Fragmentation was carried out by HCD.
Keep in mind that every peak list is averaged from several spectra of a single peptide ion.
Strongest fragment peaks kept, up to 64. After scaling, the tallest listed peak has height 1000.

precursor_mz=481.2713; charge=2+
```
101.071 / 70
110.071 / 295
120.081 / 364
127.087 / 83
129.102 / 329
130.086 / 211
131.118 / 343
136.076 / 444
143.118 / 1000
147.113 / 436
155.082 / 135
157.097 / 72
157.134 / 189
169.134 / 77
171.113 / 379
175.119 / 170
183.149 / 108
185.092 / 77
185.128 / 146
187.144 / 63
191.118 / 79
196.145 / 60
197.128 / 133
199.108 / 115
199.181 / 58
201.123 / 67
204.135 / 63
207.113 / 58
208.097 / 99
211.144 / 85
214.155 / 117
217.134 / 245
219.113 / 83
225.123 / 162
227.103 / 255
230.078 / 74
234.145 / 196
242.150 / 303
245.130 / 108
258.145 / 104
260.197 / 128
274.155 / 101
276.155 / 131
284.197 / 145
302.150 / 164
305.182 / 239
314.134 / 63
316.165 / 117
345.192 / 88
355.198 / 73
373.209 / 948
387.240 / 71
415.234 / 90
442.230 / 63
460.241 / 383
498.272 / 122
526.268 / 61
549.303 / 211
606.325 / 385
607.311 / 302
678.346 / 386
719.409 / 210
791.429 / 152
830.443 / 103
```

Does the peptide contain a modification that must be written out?
Negative.

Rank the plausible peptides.
GLLAFSPEK [99%]

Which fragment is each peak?
143.118 a2, 373.209 y3, 147.113 y1, 678.346 y6, 460.241 y4, 171.113 b2, 120.081 imm F, 129.102 y1-H2O, 607.311 y5, 227.103 int PE, 130.086 y1-NH3, 157.134 int LA-CO, 791.429 y7, 185.128 int LA, 284.197 b3, 276.155 y2, 199.108 int PE-CO, 258.145 y2-H2O, 219.113 int AF, 191.118 int AF-CO, 185.092 int SP, 355.198 y3-H2O, 157.097 int SP-CO, 314.134 int SPE, 442.230 y4-H2O

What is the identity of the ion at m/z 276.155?
m/z 276.155 = y2; the last 2 residues (EK), charge 1+.